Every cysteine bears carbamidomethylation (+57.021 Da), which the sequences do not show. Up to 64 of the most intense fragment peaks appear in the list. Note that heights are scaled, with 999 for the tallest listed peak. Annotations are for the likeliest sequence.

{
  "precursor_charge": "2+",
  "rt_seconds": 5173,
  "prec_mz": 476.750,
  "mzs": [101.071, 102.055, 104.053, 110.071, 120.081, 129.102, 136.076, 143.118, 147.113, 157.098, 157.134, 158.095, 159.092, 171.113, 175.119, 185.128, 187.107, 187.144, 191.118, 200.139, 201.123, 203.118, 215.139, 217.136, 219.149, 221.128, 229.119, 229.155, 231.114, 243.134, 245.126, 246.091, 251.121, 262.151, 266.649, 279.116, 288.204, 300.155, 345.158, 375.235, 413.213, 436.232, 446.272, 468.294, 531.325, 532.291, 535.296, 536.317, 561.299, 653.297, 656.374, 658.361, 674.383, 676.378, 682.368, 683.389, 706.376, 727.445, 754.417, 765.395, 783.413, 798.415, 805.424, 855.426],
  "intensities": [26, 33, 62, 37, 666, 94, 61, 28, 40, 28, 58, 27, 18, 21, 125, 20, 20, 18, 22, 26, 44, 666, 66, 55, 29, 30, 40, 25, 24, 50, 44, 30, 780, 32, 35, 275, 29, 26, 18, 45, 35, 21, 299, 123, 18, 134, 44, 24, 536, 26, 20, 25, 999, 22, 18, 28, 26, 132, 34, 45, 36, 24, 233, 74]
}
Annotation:
y1	175.12
y2	262.15
y3	375.24
y4	446.27
y5	561.30
y6	674.38
y7	805.42
b2	279.12
y1-NH3	158.10
y2-NH3	245.13
y6-H2O	656.37
a2	251.12
internal AL-CO	157.13
internal AL	185.13
internal LS	201.12
internal ID	229.12
internal IDA	300.16
imm M	104.05
imm F	120.08
Interpretation: FMIDALSR
Confidence in the match: confident, 99%
Calculated monoisotopic mass: 951.4848 Da
Share of listed intensity explained: 64%
Backbone bonds with an ion: 7 of 7
Neutral mass: 951.485 Da

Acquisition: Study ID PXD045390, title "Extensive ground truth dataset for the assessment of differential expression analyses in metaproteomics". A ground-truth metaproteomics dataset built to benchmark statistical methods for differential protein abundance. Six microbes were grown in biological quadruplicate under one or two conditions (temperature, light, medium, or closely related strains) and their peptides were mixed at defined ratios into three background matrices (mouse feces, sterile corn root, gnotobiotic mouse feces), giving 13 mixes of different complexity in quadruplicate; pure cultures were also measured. Protein digestion was performed with trypsin. The peptide ions were fragmented by HCD; the mass spectrometer was Orbitrap Exploris 480.